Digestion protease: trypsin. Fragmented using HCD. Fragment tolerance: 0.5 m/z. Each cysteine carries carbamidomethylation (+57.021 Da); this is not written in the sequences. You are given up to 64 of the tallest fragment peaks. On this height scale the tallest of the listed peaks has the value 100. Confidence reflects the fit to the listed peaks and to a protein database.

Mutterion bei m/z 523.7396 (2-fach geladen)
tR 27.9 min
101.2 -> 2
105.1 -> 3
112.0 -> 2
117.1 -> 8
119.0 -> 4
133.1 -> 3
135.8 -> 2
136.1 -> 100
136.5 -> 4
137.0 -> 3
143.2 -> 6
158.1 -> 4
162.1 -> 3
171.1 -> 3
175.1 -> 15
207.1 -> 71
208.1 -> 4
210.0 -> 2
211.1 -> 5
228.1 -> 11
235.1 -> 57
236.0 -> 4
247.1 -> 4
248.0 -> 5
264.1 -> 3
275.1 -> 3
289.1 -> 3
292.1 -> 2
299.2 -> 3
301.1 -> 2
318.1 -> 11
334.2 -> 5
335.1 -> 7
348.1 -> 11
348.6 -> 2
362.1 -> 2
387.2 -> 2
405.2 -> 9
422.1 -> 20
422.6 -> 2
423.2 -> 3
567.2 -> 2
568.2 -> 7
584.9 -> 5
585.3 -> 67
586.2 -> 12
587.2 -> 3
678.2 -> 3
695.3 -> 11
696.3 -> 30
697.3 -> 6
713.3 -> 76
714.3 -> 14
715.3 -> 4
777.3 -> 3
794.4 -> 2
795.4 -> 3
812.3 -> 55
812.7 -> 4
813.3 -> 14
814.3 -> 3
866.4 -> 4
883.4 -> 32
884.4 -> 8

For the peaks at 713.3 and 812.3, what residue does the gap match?
The two peaks differ by 99.0; this matches valine (V), residue mass 99.1.

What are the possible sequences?
YAVQYSCR
Estimated confidence: almost certain, 99%
Not ruled out: n/a

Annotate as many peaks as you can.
[(713.3, "y(5)"), (207.1, "a(2)"), (585.3, "y(4)"), (235.1, "b(2)"), (812.3, "y(6)"), (883.4, "y(7)"), (696.3, "y(5)-NH3"), (422.1, "y(3)"), (175.1, "y(1)"), (714.3, "y(5) isotope"), (586.2, "y(4) isotope"), (318.1, "y(2)-NH3"), (348.1, "y(5)-H2O++"), (695.3, "b(6)-NH3 or y(5)-H2O"), (405.2, "y(3)-NH3"), (884.4, "y(7) isotope"), (568.2, "y(4)-NH3"), (335.1, "y(2)"), (697.3, "y(5)-NH3 isotope"), (334.2, "b(3)"), (158.1, "y(1)-NH3"), (866.4, "y(7)-NH3"), (795.4, "y(6)-NH3"), (794.4, "y(6)-H2O"), (567.2, "y(4)-H2O")]

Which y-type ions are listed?
y1, y2, y3, y4, y5, y6 and y7.

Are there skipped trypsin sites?
There are none.

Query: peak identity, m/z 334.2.
m/z 334.2 is due to b(3), that is, the first 3 residues (YAV), charge 1+.